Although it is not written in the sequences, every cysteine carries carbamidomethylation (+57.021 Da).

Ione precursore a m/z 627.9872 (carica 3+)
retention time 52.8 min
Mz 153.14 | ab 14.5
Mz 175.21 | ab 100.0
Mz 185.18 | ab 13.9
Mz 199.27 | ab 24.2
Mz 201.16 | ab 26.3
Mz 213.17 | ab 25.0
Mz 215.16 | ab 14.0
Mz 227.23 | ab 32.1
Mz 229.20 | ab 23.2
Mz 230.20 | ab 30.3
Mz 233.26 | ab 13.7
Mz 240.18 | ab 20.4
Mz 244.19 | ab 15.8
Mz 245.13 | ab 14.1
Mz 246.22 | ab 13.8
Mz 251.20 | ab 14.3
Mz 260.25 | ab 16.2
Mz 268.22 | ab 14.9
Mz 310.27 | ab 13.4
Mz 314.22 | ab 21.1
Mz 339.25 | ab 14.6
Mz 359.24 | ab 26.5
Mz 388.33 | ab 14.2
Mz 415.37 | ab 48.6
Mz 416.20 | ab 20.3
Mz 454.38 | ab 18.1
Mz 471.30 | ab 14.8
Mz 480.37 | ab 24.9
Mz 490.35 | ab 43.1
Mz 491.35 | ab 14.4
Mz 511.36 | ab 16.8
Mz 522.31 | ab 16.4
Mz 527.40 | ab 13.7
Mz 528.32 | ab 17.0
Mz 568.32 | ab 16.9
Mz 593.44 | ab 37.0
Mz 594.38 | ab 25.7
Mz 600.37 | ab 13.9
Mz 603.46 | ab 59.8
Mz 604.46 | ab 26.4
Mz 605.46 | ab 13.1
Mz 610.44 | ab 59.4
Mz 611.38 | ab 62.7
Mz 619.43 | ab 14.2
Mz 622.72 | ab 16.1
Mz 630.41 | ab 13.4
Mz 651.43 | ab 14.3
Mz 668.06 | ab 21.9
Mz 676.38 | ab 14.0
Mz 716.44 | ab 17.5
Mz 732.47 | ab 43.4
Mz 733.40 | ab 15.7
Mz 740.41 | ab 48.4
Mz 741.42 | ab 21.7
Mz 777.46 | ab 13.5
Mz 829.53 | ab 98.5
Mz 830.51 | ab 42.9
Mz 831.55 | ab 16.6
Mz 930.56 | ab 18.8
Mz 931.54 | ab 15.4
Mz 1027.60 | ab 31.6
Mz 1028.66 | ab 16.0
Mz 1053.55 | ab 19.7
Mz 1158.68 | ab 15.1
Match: TQIHIM(+15.99)PDTPEIMLAR (good, 90%)
PTMs: oxidation on M6
Error: -4.8 ppm
Bond coverage: 12 of 15
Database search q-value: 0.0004
Source protein: Nebulin (NEB, P20929)
Taxon: Homo sapiens
Precursor neutral mass: 1880.940 Da
Fragment ions: y1+ 175.21, y2+ 246.22, y3+ 359.24, y4+ 490.35, y5+ 603.46, y6+ 732.47, y7+ 829.53, y7++ 415.37, y8+ 930.56, b2+ 230.20, b4+ 480.37, b5+ 593.44, b6+ 740.41, b9+ 1053.55, b9++ 527.40, y2-NH3+ 229.20, b2-NH3+ 213.17, y4+ M+1 491.35, y5+ M+1 604.46, y6+ M+1 733.40, b6+ M+1 741.42, y7+ M+1 830.51

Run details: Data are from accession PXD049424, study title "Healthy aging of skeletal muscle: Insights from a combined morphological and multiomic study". The analysed material came from Homo sapiens. Label-free proteomic profiling of healthy human skeletal muscle biopsies from two groups, to describe molecular differences in muscle under physiological conditions. The proteomes of the two groups were compared as part of a combined morphological, transcriptomic and proteomic study. The sample: material: skeletal muscle biopsy; clinical group: healthy (no neuromuscular disorder); extract: whole tissue protein lysate, tryptic digest. The protease here was trypsin. Acquisition details: instrument Orbitrap Fusion Lumos, fragmentation HCD. Fragment masses are of low resolution, good to about 0.5 m/z.